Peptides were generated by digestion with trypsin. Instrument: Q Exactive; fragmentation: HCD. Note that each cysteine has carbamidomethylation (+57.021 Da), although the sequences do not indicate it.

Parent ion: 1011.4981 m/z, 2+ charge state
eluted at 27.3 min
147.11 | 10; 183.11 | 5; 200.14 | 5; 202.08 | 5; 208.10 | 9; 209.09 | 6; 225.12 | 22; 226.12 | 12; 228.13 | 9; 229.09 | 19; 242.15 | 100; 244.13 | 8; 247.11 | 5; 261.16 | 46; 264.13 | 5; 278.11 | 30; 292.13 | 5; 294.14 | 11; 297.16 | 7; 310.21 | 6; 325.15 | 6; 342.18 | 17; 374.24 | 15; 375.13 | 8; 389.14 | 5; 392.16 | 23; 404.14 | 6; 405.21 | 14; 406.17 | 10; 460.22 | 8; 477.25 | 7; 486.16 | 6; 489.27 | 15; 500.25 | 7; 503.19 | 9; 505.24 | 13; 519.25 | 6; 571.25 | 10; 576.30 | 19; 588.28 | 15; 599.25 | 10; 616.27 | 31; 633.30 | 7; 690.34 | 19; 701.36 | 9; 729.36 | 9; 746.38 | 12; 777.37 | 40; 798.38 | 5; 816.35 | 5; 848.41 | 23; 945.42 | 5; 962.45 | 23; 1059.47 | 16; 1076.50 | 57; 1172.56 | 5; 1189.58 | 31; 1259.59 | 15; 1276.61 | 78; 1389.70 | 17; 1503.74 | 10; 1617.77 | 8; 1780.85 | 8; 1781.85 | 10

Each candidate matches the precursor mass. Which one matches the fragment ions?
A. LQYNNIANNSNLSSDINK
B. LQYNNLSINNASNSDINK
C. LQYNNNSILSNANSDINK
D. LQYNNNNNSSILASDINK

LQYNNLSINNASNSDINK, labeled B.

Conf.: 99%
Fragment annotation: y(1) (147.11); y(2) (261.16); y(3) (374.24); y(4) (489.27); y(5) (576.30); y(6) (690.34); y(7) (777.37); y(8) (848.41); y(9) (962.45); y(10) (1076.50); y(11) (1189.58); y(12) (1276.61); y(13) (1389.70); y(14) (1503.74); y(15) (1617.77); y(16) (1780.85); b(2) (242.15); b(3) (405.21); b(4) (519.25); b(5) (633.30); b(6) (746.38); y(2)-NH3 (244.13); y(9)-NH3 (945.42); y(10)-NH3 (1059.47); y(11)-NH3 (1172.56); y(12)-NH3 (1259.59); b(2)-NH3 (225.12); b(5)-NH3 (616.27); b(6)-NH3 (729.36); internal NL-CO (200.14); internal SN (202.08); internal NL (228.13); internal NN (229.09); internal QY-CO (264.13); internal YN (278.11); internal QY (292.13); internal NNL (342.18); internal YNN (392.16); internal SNSD (404.14); internal QYN (406.17); internal YNNL (505.24); y(16) isotope (1781.85)